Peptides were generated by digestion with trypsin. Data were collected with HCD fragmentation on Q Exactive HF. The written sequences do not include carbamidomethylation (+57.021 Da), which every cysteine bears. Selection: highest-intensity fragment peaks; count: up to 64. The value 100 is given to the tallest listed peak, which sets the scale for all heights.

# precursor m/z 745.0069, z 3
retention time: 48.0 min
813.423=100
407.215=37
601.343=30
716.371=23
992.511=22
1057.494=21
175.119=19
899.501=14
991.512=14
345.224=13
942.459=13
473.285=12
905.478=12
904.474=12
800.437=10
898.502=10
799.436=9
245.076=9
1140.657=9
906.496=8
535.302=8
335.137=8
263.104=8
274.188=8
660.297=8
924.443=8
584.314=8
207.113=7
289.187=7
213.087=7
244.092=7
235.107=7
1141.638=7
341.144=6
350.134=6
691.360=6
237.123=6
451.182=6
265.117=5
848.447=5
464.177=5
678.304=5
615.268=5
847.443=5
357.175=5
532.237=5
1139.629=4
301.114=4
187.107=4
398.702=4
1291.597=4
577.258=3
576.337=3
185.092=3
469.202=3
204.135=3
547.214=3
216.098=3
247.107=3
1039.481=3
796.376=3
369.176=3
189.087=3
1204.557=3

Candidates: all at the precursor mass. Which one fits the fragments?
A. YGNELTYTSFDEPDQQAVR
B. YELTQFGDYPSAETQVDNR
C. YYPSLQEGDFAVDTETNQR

The answer is YGNELTYTSFDEPDQQAVR, option A.

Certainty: 99%
Peaks accounted for: 175.119 (y1) | 185.092 (int(PD-CO)) | 189.087 (int(TS)) | 207.113 (int(SF-CO)) | 213.087 (int(PD)) | 216.098 (int(NE-CO)) | 235.107 (int(SF)) | 237.123 (int(TY-CO)) | 244.092 (int(NE)) | 245.076 (int(DE)) | 247.107 (int(TY-H2O)) | 263.104 (int(FD)) | 265.117 (int(TY)) | 274.188 (y2) | 301.114 (int(GNE)) | 335.137 (b3) | 341.144 (int(PDQ)) | 345.224 (y3) | 350.134 (int(SFD)) | 357.175 (int(NEL)) | 398.702 (y7-NH3^2+) | 407.215 (y7^2+) | 451.182 (int(TSFD)) | 464.177 (b4) | 469.202 (int(PDQQ)) | 473.285 (y4) | 577.258 (b5) | 584.314 (y5-NH3) | 601.343 (y5) | 660.297 (b6-H2O) | 678.304 (b6) | 716.371 (y6) | 813.423 (y7) | 924.443 (y8-H2O) | 942.459 (y8) | 1039.481 (y9-H2O) | 1057.494 (y9) | 1204.557 (y10) | 1291.597 (y11)